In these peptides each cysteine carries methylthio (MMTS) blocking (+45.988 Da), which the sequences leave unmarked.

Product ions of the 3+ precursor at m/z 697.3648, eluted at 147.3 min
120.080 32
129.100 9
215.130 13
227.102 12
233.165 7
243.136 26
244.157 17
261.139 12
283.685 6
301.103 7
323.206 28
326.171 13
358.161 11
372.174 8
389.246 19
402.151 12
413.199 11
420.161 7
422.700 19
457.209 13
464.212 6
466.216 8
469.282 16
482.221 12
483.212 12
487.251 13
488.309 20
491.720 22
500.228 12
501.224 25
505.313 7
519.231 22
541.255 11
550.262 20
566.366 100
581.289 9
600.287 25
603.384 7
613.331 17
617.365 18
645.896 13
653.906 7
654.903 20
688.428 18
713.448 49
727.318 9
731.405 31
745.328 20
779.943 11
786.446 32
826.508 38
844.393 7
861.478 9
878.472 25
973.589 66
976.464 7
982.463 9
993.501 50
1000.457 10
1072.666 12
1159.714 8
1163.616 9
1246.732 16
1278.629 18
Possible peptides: {"IEIEDLVDGLDFNEVLTR": "90%"}
PTMs: none
Formula: C92H148N22O33
Theoretical neutral mass: 2089.0579 Da
Precursor error: +7.0 ppm
Explained intensity: 24%
Bonds covered: 9 of 17
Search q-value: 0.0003
Observed mass: 2089.073 Da
Annotation:
| m/z | ion |
|---|---|
| 120.080 | immonium F |
| 243.136 | b2 |
| 358.161 | IED internal |
| 372.174 | EIE internal |
| 389.246 | y3 |
| 600.287 | b5 |
| 617.365 | y5 |
| 731.405 | y6 |
| 878.472 | y7 |
| 976.464 | y8-NH3 |
| 993.501 | y8 |
| 1163.616 | y10 |
| 1278.629 | y11 |

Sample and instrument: Protease for the digest: trypsin. These spectra were measured on LTQ Orbitrap Elite.